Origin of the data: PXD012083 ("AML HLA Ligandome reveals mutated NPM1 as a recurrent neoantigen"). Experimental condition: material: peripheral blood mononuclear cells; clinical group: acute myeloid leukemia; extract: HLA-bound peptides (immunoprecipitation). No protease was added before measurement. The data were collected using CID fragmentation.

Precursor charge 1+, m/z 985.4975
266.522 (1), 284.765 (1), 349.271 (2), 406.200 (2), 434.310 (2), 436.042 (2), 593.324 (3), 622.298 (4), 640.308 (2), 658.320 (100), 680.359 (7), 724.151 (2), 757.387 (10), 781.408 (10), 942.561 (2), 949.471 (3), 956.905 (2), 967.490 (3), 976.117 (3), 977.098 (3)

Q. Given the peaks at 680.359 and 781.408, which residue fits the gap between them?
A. They sit 101.049 apart, and that matches threonine (T) (residue mass 101.048).

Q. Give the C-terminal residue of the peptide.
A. It is tryptophan (W).

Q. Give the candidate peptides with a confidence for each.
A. DIVPPASTW, very high, 99%

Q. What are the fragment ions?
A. 658.32 (y6) | 757.39 (y7) | 593.32 (b6) | 680.36 (b7) | 781.41 (b8) | 640.31 (y6-H2O) | 967.49 (parent-H2O)

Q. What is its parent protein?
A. Elongation factor 1-gamma (EEF1G, P26641), residues 105 to 113.